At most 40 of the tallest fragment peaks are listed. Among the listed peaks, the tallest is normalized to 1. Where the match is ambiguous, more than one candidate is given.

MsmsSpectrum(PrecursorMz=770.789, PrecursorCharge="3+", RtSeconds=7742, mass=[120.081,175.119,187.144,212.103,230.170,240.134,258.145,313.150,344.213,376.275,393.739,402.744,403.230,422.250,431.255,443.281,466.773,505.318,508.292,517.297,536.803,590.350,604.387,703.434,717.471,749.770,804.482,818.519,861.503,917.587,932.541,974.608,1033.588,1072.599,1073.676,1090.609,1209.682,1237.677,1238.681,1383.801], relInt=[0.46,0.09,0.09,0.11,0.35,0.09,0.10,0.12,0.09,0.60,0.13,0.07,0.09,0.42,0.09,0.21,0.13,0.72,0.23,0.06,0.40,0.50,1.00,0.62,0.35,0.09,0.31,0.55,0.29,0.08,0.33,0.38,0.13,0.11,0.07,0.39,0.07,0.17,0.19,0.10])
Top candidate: (tmt)-NVFITGATGFVGVTIVEK(tmt) (very high)
Modifications: a TMT 6/10/11-plex tag on the N-terminus and a TMT 6/10/11-plex tag on K18
Chemical formula: C102[13C]8H178N22[15N]2O29
Calculated monoisotopic mass: 2309.3401 Da
Intensity explained: 79%
Cleavages seen: 17 of 17
Species: Drosophila melanogaster
Neutral mass: 2309.345 Da
Stretches of unproven order: none
Identified fragments: {"120.081": "imm. F", "230.170": "whole tag", "240.134": "int(GVT-18)", "258.145": "int(GVT)", "344.213": "b1", "376.275": "y1", "443.281": "b2", "505.318": "y2", "590.350": "b3", "604.387": "y3", "703.434": "b4", "717.471": "y4", "804.482": "b5", "818.519": "y5", "861.503": "b6", "917.587": "y6", "932.541": "b7", "974.608": "y7", "1033.588": "b8", "1072.599": "b9-18", "1073.676": "y8", "1090.609": "b9", "1209.682": "a10", "1237.677": "b10", "1238.681": "b10 isotope"}

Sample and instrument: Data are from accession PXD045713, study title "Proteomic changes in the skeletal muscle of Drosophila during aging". Sample from Drosophila melanogaster. Sample conditions: run type: fraction series; strain: w1118; material: thorax (skeletal muscle), male; mixed conditions: age 1 week and 8 weeks; fraction: 14. Proteins were proteolysed with trypsin. Fragmentation by HCD; spectra measured on Orbitrap Fusion.